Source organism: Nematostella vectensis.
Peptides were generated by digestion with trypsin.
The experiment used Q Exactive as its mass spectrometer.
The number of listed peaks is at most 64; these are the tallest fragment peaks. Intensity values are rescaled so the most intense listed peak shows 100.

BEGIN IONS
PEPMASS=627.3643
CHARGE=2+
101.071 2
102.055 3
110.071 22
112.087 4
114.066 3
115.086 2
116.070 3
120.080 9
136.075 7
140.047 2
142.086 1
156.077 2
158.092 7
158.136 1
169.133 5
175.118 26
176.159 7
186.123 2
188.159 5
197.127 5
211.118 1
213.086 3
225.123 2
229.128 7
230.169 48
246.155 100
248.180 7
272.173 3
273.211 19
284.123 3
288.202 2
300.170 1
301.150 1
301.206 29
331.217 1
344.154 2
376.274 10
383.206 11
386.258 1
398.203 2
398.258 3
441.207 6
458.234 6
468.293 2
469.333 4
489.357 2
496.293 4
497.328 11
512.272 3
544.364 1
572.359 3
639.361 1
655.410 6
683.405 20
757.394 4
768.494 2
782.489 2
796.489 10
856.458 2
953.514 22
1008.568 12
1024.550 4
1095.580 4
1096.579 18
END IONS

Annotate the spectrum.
[(175.118, "y1 +R"), (246.155, "y2 +A"), (458.234, "y4 +PD"), (757.394, "y6 +WI"), (856.458, "y7 +V"), (953.514, "y8 +P"), (301.206, "b1 +[TMT6plex]-A"), (398.258, "b2 +P"), (497.328, "b3 +V"), (683.405, "b4 +W"), (796.489, "b5 +I"), (1008.568, "b7 +PD"), (158.092, "y1-NH3"), (229.128, "y2-NH3"), (344.154, "y3-NH3"), (441.207, "y4-NH3"), (273.211, "a1"), (469.333, "a3"), (655.410, "a4"), (768.494, "a5"), (169.133, "int. PV-CO"), (197.127, "int. PV"), (213.086, "int. PD"), (272.173, "int. WI-CO"), (284.123, "int. PDA"), (300.170, "int. WI"), (383.206, "int. PVW"), (496.293, "int. PVWI"), (112.087, "Imm-R-NH3"), (230.169, "cleaved tag")]

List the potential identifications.
[TMT6plex]-APVWIPDAR
Confidence in the match: confident
Close rivals: -

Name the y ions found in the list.
y1, y2, y4, y6, y7 and y8.